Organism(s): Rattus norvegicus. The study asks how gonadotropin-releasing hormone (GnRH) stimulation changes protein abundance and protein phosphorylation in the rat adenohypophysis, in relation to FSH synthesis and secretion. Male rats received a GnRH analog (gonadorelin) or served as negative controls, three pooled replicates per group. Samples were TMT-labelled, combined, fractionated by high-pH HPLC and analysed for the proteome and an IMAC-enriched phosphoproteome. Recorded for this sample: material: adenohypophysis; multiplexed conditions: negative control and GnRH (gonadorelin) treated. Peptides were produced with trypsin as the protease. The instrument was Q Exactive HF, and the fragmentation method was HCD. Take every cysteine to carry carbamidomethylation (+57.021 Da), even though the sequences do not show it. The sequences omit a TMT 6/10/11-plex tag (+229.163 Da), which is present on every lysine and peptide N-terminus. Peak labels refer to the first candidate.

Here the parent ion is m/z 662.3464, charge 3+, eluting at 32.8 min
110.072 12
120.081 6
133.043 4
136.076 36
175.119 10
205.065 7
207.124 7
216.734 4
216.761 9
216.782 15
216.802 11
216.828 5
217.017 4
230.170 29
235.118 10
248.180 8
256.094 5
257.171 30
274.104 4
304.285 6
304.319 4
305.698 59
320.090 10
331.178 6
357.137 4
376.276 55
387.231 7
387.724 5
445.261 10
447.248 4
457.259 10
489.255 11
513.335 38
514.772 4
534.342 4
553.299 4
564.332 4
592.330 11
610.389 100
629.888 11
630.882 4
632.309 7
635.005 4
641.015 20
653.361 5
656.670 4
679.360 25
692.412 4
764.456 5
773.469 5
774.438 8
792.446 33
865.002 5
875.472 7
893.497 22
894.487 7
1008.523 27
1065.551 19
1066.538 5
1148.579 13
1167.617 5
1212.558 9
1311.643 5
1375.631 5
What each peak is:
  376.276 y1
  513.335 y2
  257.171 y2(2+)
  610.389 y3
  305.698 y3(2+)
  387.231 y4(2+)
  489.255 y6(2+)
  445.261 b2
  592.330 b3
  679.360 b4
  792.446 b5
  893.497 b6
  1008.523 b7
  1065.551 b8
  1375.631 b10
  457.259 y6-CH4SO(2+)
  774.438 b5-H2O
  875.472 b6-H2O
  1148.579 b9-CH4SO
  1311.643 b10-CH4SO
  564.332 a3
  764.456 a5
  641.015 prec-CH4SO(3+)
  656.670 prec-NH3(3+)
  205.065 int GM(+15.99)
  207.124 int PH-CO
  235.118 int PH
  256.094 int TN(+0.98)G-H2O
  274.104 int TN(+0.98)G
  320.090 int N(+0.98)GM(+15.99)
  110.072 Imm-H
  120.081 Imm-F
  136.076 Imm-Y
  230.170 intact tag
Proposed sequence: SQFSLTN(+0.98)GM(+15.99)YPHK
Match confidence: 0.99
Mods: deamidation on N7 and oxidation on M9
Formula: C83[13C]8H139N19[15N]2O26S
Calculated mass: 1984.0130 Da
Mass error: +2.2 ppm
Share of listed intensity explained: 78%
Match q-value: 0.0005
Neutral mass: 1984.017 Da